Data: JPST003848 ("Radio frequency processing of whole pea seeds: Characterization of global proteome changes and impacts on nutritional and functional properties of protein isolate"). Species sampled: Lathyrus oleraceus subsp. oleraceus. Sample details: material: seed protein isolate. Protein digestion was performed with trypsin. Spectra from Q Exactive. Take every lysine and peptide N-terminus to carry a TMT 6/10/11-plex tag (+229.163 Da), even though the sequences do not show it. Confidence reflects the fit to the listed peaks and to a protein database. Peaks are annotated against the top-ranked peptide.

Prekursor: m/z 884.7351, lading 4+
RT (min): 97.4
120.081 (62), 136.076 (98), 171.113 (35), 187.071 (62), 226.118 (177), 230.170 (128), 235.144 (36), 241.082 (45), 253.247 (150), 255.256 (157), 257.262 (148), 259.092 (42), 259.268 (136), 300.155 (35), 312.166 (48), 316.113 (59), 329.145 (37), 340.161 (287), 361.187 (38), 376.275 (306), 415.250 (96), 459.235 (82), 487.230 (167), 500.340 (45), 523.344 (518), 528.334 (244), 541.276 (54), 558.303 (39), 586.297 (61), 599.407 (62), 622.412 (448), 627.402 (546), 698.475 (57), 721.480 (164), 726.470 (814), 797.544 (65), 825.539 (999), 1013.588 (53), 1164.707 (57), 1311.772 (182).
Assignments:
376.275  y1
523.344  y2
622.412  y3
721.480  y4
1013.588  y6
415.250  b2
528.334  b3
627.402  b4
726.470  b5
825.539  b6
1311.772  b10
500.340  a3
599.407  a4
698.475  a5
797.544  a6
171.113  internal VA
187.071  internal GE
226.118  internal PQ
241.082  internal EE-H2O
259.092  internal EE
300.155  internal VAE
316.113  internal GEE
329.145  internal AEQ
340.161  internal PQN
361.187  internal NFV
487.230  internal PQNF
586.297  internal PQNFV
120.081  F immonium
136.076  Y immonium
230.170  intact tag
Candidates:
#1 GQLVVVPQNFVVAEQAGEEEGLEYVVFK (prob. 0.90)
PTMs: only the fixed ones; Chemical formula: C157[13C]8H257N35[15N]2O48; Monoisotopic mass: 3534.9016 Da; Cleavages seen: 11 of 27; Observed mass: 3534.911 Da; Residues whose order the peaks leave open: G1-Q2, P7-F10, V11-L22, E23-Y24